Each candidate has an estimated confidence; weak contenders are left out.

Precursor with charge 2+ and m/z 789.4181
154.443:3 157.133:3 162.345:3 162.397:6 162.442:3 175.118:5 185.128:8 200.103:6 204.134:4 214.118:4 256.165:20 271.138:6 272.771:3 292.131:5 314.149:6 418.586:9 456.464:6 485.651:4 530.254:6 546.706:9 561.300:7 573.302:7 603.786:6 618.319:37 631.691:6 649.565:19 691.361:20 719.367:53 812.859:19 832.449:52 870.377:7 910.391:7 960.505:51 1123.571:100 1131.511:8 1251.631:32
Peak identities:
175.12,y(1)
561.30,y(5)
719.37,y(7)
832.45,y(8)
1123.57,y(10)
1251.63,y(11)
185.13,b(2)
256.17,b(3)
618.32,b(6)
960.51,b(9)
157.13,a(2)
200.10,internal AQ
214.12,internal AAA
271.14,internal AAQ
292.13,internal QY
Rank 1: IAAAQYQLTGSEVAR
Match confidence: 99%
PTMs: none
Chemical formula: C68H112N20O23
Precursor error: +0.5 ppm
Bonds covered: 10 of 14
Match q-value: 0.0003

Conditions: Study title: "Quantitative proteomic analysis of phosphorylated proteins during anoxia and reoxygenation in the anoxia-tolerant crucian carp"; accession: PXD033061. Source species: Carassius carassius. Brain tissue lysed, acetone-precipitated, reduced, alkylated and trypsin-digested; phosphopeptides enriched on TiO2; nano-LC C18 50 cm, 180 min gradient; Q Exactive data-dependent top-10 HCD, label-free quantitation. Sample details: material: brain; extract: phosphopeptides (TiO2 enrichment). Digestion protease: trypsin. MS used: Q Exactive.